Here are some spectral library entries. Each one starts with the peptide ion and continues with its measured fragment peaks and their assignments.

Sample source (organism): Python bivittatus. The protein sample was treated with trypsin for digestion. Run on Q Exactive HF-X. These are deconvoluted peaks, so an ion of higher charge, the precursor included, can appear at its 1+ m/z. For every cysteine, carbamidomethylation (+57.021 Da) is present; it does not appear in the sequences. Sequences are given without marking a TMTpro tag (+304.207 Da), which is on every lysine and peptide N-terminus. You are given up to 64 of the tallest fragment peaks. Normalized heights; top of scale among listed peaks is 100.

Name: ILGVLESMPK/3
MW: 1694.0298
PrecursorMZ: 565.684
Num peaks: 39
110.072 2
120.081 3
143.081 1
181.061 2
191.085 1
199.071 5
215.139 1 internal-LE-CO
230.170 4
232.177 1
233.181 1
243.134 7 internal-LE
274.189 1
294.705 1
305.214 6 whole tag
312.156 10 internal-LES-H2O
323.224 3
330.166 2 internal-LES
330.243 1
344.240 2
388.288 3
390.303 2 a1
400.782 4
418.298 12 b1
420.241 1
451.320 18 y1
531.383 7 b2
547.371 3
548.373 100 y2
588.404 34 b3
659.477 9 a4
679.413 2 y3
686.469 2
687.472 71 b4
766.445 3 y4
772.560 1 a5
800.556 19 b5
929.599 6 b6
998.620 16 b7-H2O
1016.630 5 b7
ID confidence: very high

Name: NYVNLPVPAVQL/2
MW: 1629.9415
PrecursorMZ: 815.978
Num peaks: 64
110.072 16
115.087 3
120.081 14
136.076 13 immonium Y
141.102 15 internal-PA-CO
159.092 6
169.097 60 internal-PA
169.134 10 internal-PV-CO
175.119 8
183.149 5 internal-LP-CO
197.129 14 internal-PV
200.140 5 internal-NL-CO
211.108 4
211.144 6 internal-LP
227.103 4
228.134 22 internal-NL
230.171 13
233.180 4
240.171 5
242.150 32 y2-H2O
243.134 25 y2-NH3
260.161 16 y2
268.166 32 internal-VPA
272.172 6
285.192 5
305.215 14 whole tag
323.225 15
325.187 4 internal-NLP
341.199 7
359.229 6 y3
365.219 4 internal-PVPA
368.229 5
388.288 6
396.224 23 internal-PAVQ
398.220 4
418.299 5
419.258 15 b1
434.257 4
451.320 22
454.761 8
510.291 3 y5-NH3
527.319 32 y5
542.292 4
554.327 8 a2
580.363 5
582.321 25 b2
597.321 7
653.393 6 a3
677.417 22
681.389 32 b3
710.403 6
732.414 4
767.439 4 a4
795.432 93 b4
811.450 6
880.521 17 a5
891.489 4 b5-NH3
908.517 100 b5
1005.568 11 b6
1076.639 7 a7
1087.614 5 b7-NH3
1104.638 42 b7
1345.785 4
1416.819 5
ID confidence: very high

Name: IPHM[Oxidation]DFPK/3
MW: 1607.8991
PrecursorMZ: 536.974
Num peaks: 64
110.072 35 immonium H
120.081 10 immonium F
166.061 3
175.119 3
195.656 2
199.072 2
207.124 7 internal-PH-CO
230.171 5
232.177 2
233.181 5
235.119 13 internal-PH
263.070 7 internal-M[Oxidation]D
304.714 2
305.215 17 whole tag
316.200 1
318.156 2
323.225 4
330.263 15
336.131 3
346.140 2
370.211 2
387.235 4
388.288 6
389.748 2
390.247 3
390.304 17 a1
400.129 2 internal-HM[Oxidation]D
410.139 3 internal-M[Oxidation]DF
417.296 2
418.299 100 b1
433.183 10
451.320 26 y1
471.362 3
497.182 6 internal-PHM[Oxidation]D
515.352 22 b2
547.373 2
548.373 87 y2
552.257 4
580.253 3
616.255 3
624.415 29 a3
652.410 43 b3
687.436 11
695.442 13 y3
735.448 7 b4-CH4SO
787.507 3
799.445 6 b4
810.469 8 y4
832.465 1
850.475 49 b5-CH4SO
893.506 8 y5-CH4SO
912.545 2
914.473 21 b5
967.483 2
969.548 9
997.542 4 b6-CH4SO
1030.565 4 y6-CH4SO
1033.547 5
1072.677 3
1127.619 4 y7-CH4SO
1191.617 2 y7
1383.772 3
1387.781 2
1544.910 3
ID confidence: very high

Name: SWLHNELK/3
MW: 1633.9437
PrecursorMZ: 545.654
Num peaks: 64
110.072 100 immonium H
136.076 2
155.093 2
159.092 4 immonium W
166.061 2
207.087 2
209.682 3
216.098 2 internal-NE-CO
226.082 1 internal-NE-H2O
230.170 7
232.177 1
233.180 2
234.124 1
235.083 1
244.093 2 internal-NE
251.150 2 internal-LH
252.109 8 internal-HN
275.669 2
290.182 2
305.214 7 whole tag
323.225 3
363.141 3 internal-HNE-H2O
374.236 3
381.152 3 internal-HNE
388.288 4
393.249 1
449.215 1
451.320 31 y1
457.762 2
494.235 2 internal-LHNE
532.320 2
550.331 11 a2
560.316 8 b2-H2O
562.354 3
564.404 19 y2
578.326 43 b2
663.415 15 a3
673.399 2 b3-H2O
675.436 4 y3-H2O
691.410 59 b3
693.447 11 y3
703.431 2
783.485 20
790.466 3 y4-NH3
800.474 6 a4
807.490 19 y4
818.457 2
828.468 17 b4
845.496 2
927.521 2 y5-NH3
942.511 15 b5
944.548 9 y5
1043.558 4 a6
1071.553 11 b6
1139.616 2
1184.636 2 b7
1314.676 2
1320.698 1
1324.714 2
1456.792 2
1460.806 2
1474.813 2
1477.826 4
1621.985 2
ID confidence: very high

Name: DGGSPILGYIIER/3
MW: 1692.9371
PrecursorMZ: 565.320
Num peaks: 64
110.072 2
116.071 3
136.076 17 immonium Y
158.092 2 y1-NH3
171.113 2 internal-LG
175.119 23 y1
183.149 18 internal-PI-CO
193.097 2 internal-GY-CO
199.180 2 internal-IL-CO
211.144 7 internal-PI
215.139 2 internal-IE-CO
221.092 4 internal-GY
227.175 2 internal-IL
230.170 3
243.134 3 internal-IE
249.160 3 internal-YI-CO
269.124 2
277.154 2 internal-YI
287.135 4 y2-NH3
288.156 3
293.151 2
297.165 3
304.161 5 y2
305.214 2 whole tag
311.161 2
324.228 1 internal-PIL
334.176 13 internal-LGY
345.690 2
400.219 5 y3-NH3
417.245 15 y3
418.298 2
419.265 3
420.241 7 b1
447.260 4 internal-ILGY
451.320 4
477.263 3 b2
506.289 1 a3
530.329 15 y4
534.284 13 b3
588.404 1
591.307 2
593.321 13 a4
602.304 2
603.305 69 b4-H2O
620.312 2
621.316 86 b4
656.368 3
672.362 6
687.471 3
688.357 2
693.393 20 y5
700.358 11 b5-H2O
718.368 11 b5
733.388 2 y6-NH3
750.414 100 y6
803.458 15 a6
813.439 1 b6-H2O
831.453 42 b6
863.498 64 y7
944.536 2 b7
973.564 2 a8
976.582 10 y8
1001.558 5 b8
1073.634 4 y9
ID confidence: very high